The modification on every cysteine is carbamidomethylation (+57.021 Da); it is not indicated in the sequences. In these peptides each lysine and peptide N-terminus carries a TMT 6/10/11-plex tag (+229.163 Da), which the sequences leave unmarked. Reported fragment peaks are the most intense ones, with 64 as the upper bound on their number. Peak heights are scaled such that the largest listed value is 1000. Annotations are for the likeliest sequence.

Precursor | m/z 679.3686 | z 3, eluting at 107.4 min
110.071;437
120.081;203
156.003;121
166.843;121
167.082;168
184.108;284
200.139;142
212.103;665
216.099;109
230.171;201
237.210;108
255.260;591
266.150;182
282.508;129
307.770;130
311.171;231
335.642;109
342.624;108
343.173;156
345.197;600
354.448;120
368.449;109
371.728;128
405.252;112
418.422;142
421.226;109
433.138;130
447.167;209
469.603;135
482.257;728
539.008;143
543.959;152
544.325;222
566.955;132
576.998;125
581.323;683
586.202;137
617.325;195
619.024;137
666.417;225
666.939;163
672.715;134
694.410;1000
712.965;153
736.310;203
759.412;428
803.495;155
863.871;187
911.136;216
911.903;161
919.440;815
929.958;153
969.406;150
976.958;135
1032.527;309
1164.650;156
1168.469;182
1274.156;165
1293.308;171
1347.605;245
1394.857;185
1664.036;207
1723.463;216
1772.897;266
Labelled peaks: 544.325 -> y5, 759.412 -> y7 +SQ, 919.440 -> y8 +C, 1032.527 -> y9 +I, 345.197 -> b1 +N[Deamidated], 482.257 -> b2 +H, 581.323 -> b3 +V, 694.410 -> b4 +L, 343.173 -> y3-NH3, 666.417 -> a4, 311.171 -> internal PNV, 447.167 -> internal CSQA, 110.071 -> immonium H, 230.171 -> whole tag
Proposed peptides:
#1 N[Deamidated]HVLPNVICSQAIQGR (secure)
Formula: C84[13C]4H147N26[15N]O26S | Theoretical neutral mass: 2035.0836 Da | Precursor mass error: +0.2 ppm | Explained intensity: 42% | From protein: Transforming growth factor-beta-induced protein (MGAL_10B071309, A0A8B6C1U1) | Organism: Mytilus galloprovincialis | Residues whose order the peaks leave open: P5-V7, S10-Q11, A12-R16

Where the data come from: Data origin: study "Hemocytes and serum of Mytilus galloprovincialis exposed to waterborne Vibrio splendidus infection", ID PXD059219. Species sampled: Mytilus galloprovincialis. Proteins were digested with trypsin. The instrument used was LTQ Orbitrap Elite.